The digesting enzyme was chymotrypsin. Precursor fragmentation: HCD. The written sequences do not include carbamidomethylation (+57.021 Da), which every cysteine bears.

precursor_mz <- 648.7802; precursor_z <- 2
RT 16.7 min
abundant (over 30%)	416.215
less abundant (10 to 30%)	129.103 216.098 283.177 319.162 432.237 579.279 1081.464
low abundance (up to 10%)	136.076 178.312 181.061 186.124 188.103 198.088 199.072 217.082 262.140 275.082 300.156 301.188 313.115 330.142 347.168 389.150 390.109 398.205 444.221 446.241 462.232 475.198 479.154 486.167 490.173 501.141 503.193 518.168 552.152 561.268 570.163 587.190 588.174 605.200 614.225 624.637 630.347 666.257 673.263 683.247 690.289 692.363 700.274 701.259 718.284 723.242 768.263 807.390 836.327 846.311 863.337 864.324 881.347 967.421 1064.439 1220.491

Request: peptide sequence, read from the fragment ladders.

The precursor at m/z 648.7802, charge 2+, has a neutral mass of 1295.546 Da.

y ladder (C-terminus first), start = water + proton (19.018):
y2 262.140: +243.122 = possibly D + K, or R + S
y3 319.162: +57.022 = G
y4 416.215: +97.053 = P
y5 579.279: +163.064 = Y
y6 692.363: +113.084 = L/I
y7 807.390: +115.027 = D
y8 967.421: +160.031 = C(+57.02)
y9 1081.464: +114.043 = N
Taking the last y ion from MH+ leaves 215.09 = possibly N + T, or Q + S

Starting from a proton (1.007), the b series reads from the N-terminus:
b2 216.098: +215.091 = possibly N + T, or Q + S
b3 330.142: +114.044 = N
b4 490.173: +160.031 = C(+57.02)
b5 605.200: +115.027 = D
b6 718.284: +113.084 = L/I
b7 881.347: +163.063 = Y

These singly charged ions give only part of the sequence: <gap 215.091>NCDLYPG<gap 243.122>. Any L could be I.

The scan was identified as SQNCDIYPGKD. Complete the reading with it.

- SQ: calculated 215.091, observed 215.091
- KD: calculated 243.122, observed 243.122
Calculated mass 1295.545 Da; observed 1295.546 Da.

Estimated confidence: 99%
Peak labels: y2 +KD = 262.140 | y3 +G = 319.162 | y4 +P = 416.215 | y5 +Y = 579.279 | y6 +I = 692.363 | y7 +D = 807.390 | y8 +C = 967.421 | y9 +N = 1081.464 | b2 +SQ = 216.098 | b3 +N = 330.142 | b4 +C = 490.173 | b5 +D = 605.200 | b6 +I = 718.284 | b7 +Y = 881.347 | y4-H2O = 398.205 | y5-H2O = 561.268 | y9-NH3 = 1064.439 | b2-H2O = 198.088 | b2-NH3 = 199.072 | b3-NH3 = 313.115 | b5-H2O = 587.190 | b5-NH3 = 588.174 | b6-H2O = 700.274 | b6-NH3 = 701.259 | b7-H2O = 863.337 | b7-NH3 = 864.324 | a2 = 188.103 | a6 = 690.289 | int. GK = 186.124 | int. NC = 275.082 | int. PGK = 283.177 | int. CDI = 389.150 | int. NCD = 390.109 | int. YPGK = 446.241 | int. NCDI = 503.193 | int. QNCD = 518.168 | imm(Y) = 136.076